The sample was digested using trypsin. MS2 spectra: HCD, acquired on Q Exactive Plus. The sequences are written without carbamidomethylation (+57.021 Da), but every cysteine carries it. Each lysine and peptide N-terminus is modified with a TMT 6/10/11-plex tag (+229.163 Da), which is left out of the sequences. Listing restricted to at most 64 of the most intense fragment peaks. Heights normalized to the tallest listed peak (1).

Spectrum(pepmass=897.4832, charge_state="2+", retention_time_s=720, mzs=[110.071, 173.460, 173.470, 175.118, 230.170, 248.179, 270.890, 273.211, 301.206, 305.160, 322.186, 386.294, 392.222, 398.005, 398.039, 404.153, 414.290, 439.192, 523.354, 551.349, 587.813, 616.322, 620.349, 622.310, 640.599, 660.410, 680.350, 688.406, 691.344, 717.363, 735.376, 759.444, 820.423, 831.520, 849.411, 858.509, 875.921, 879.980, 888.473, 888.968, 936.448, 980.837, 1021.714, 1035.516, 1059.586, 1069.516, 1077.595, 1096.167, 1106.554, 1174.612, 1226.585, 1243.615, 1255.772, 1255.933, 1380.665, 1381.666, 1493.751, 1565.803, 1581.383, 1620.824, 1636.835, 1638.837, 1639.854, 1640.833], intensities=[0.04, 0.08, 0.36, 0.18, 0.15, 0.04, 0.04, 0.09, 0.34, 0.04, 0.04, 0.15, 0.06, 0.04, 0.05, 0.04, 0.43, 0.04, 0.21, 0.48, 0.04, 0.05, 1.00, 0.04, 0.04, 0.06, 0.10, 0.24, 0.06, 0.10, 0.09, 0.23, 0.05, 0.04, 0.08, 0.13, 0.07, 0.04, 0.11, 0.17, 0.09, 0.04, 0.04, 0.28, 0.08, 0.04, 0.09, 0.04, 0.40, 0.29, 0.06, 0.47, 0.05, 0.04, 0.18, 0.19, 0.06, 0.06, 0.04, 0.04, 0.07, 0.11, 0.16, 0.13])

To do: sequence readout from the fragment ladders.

Precursor m/z = 897.4832, charge = 2+, neutral mass = 1792.952 Da.

With water plus a proton (19.018) as the starting point, the y ladder from the C-terminus reads:
y1 175.118: +156.100 = R
y2 322.186: +147.068 = F
y ion 620.349: +298.163 = residues not identified by this step
y ion 735.376: +115.027 = possibly D
y ion 849.411: +114.035 = N
y ion 936.448: +87.037 = S
y ion 1035.516: +99.068 = V
y ion 1106.554: +71.038 = A
y ion 1243.615: +137.061 = H
y ion 1380.665: +137.050 = H
y ion 1493.751: +113.086 = L/I
Subtract the last y ion from the whole peptide (MH+): 300.21 = A with the terminal +229.16

Stepping through the b ions from the N-terminus, beginning from a proton (1.007):
b1 301.206: +300.199 = A with the terminal +229.16
b2 414.290: +113.084 = L/I
b3 551.349: +137.059 = H
b4 688.406: +137.057 = H
b5 759.444: +71.038 = A
b6 858.509: +99.065 = V
b8 1059.586: +201.077 = a gap that fits N + S (order open)
b9 1174.612: +115.026 = possibly D

Result: ALHHAVSN[gap 115.026][gap 298.163]FR, incomplete where a mass is shown. L = Leu or Ile.

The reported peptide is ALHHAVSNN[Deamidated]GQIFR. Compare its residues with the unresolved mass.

115.026: N[Deamidated], 115.027 by calculation
298.163: GQI, 298.164 by calculation
Its calculated mass is 1792.954 Da, and the precursor gives 1792.952.

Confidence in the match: high
Annotation: 175.12 (y1 +R) | 322.19 (y2 +F) | 620.35 (y5 +GQI) | 735.38 (y6 +N[Deamidated]) | 849.41 (y7 +N) | 936.45 (y8 +S) | 1035.52 (y9 +V) | 1106.55 (y10 +A) | 1243.62 (y11 +H) | 622.31 (y11(2+)) | 1380.67 (y12 +H) | 1493.75 (y13 +L) | 301.21 (b1 +A) | 414.29 (b2 +L) | 551.35 (b3 +H) | 688.41 (b4 +H) | 759.44 (b5 +A) | 858.51 (b6 +V) | 1059.59 (b8 +SN) | 1174.61 (b9 +N[Deamidated]) | 587.81 (b9(2+)) | 616.32 (b10(2+) +G) | 680.35 (b11(2+) +Q) | 305.16 (y2-NH3) | 1226.59 (y11-NH3) | 273.21 (a1) | 386.29 (a2) | 523.35 (a3) | 660.41 (a4) | 888.47 (precursor-H2O(2+)) | 888.97 (precursor-NH3(2+)) | 110.07 (immonium H) | 230.17 (cleaved tag) | 1381.67 (y12 13C)